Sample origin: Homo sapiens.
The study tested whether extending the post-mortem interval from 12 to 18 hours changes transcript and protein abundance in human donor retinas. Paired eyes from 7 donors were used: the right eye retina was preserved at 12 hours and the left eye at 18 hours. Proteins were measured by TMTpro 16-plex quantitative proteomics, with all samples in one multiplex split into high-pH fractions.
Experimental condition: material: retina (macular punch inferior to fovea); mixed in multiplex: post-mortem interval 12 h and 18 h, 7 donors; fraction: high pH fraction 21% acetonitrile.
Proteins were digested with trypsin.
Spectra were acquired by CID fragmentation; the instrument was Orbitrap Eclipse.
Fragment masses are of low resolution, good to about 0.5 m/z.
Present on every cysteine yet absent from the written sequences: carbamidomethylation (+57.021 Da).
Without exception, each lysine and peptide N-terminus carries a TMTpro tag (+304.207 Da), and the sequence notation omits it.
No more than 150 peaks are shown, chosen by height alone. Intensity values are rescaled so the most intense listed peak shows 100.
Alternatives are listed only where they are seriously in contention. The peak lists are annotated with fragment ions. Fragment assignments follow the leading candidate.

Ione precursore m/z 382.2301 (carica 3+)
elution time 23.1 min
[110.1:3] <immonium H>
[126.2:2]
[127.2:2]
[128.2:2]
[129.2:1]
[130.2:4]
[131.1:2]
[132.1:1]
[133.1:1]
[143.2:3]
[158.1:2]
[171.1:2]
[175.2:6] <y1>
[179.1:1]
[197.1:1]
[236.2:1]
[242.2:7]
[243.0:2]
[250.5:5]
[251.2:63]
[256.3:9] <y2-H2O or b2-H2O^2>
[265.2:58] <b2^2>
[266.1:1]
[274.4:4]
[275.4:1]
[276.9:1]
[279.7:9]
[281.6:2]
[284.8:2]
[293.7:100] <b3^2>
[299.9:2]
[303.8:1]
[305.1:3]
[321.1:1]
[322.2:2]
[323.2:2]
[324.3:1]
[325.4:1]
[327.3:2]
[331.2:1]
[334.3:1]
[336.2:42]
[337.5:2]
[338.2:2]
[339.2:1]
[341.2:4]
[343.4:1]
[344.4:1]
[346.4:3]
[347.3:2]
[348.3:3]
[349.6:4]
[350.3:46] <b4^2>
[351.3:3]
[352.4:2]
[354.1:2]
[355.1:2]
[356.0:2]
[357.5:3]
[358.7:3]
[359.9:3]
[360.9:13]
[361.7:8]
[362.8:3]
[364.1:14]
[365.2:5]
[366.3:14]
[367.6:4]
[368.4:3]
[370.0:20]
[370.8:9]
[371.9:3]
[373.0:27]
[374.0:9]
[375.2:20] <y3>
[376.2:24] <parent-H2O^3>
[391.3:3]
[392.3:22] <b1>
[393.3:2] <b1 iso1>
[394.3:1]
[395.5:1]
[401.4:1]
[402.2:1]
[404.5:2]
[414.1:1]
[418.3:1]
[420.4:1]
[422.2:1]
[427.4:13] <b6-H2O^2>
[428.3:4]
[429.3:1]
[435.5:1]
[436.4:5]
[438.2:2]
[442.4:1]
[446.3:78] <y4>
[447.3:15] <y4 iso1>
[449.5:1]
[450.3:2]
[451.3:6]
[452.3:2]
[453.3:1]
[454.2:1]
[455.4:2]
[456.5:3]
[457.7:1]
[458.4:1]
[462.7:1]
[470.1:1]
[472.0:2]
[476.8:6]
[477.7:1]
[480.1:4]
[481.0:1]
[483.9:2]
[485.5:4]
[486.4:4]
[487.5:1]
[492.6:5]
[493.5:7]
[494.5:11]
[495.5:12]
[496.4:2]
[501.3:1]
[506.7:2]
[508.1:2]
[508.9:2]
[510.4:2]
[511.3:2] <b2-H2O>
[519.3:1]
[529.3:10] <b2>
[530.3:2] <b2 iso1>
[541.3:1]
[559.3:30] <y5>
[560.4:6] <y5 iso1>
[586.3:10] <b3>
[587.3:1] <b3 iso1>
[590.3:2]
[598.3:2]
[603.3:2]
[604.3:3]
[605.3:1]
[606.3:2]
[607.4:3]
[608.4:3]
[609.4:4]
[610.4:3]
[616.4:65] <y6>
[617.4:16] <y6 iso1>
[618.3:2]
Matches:
1) SHGLATVR - high, 99%
Formula: C43[13C]7H86N14[15N]2O14; Precursor mass error: -0.0 ppm; Matched intensity: 52%; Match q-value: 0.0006; Taxon: Homo sapiens; Precursor neutral mass: 1143.668 Da; Residues whose order the peaks leave open: T6-V7